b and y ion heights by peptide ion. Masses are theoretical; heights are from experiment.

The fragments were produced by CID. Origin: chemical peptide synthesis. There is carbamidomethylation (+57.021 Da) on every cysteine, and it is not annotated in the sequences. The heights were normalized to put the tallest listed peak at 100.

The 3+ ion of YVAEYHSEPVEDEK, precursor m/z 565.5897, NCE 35
263.139 10 b2
276.155 2 y2
358.677 2 y6^2
490.211 2 b8^2
535.243 2 y9^2
616.775 5 y10^2
681.296 4 y11^2
710.307 3 b12^2
716.815 100 y12^2
766.349 7 y13^2

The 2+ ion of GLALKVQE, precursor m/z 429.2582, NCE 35
148.060 11 y1
171.113 32 b2
242.150 20 b3
276.119 3 y2
344.205 17 y6^2
355.234 18 b4
375.187 4 y3
400.747 1 y7^2
483.329 3 b5
503.282 25 y4
582.397 5 b6
616.366 35 y5
687.404 100 y6
710.456 32 b7

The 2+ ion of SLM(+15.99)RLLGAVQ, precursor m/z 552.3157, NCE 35
201.123 2 b2
246.145 47 y2
317.182 5 y3
348.159 2 b3
374.203 48 y4
429.747 15 b8^2
452.258 10 y8^2
479.281 48 b9^2
487.287 24 y5
504.260 9 b4
508.800 6 y9^2
600.372 5 y6
617.344 16 b5
730.428 89 b6
756.473 5 y7
787.449 20 b7
858.487 77 b8
903.508 6 y8
957.555 100 b9

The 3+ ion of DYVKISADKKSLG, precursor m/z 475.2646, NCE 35
189.123 2 y2
266.676 16 y5^2
279.098 17 b2
324.190 5 y6^2
359.708 4 y7^2
378.166 4 b3
403.224 8 y8^2
404.250 7 y4
446.724 1 b8^2
459.766 21 y9^2
506.261 1 b4
523.814 37 y10^2
532.345 5 y5
573.348 100 y11^2
618.335 3 b11^2
619.345 4 b5
647.372 7 y6
654.880 7 y12^2
674.877 4 b12^2
706.377 2 b6
718.409 3 y7
777.414 2 b7
805.441 6 y8
892.441 6 b8
918.525 6 y9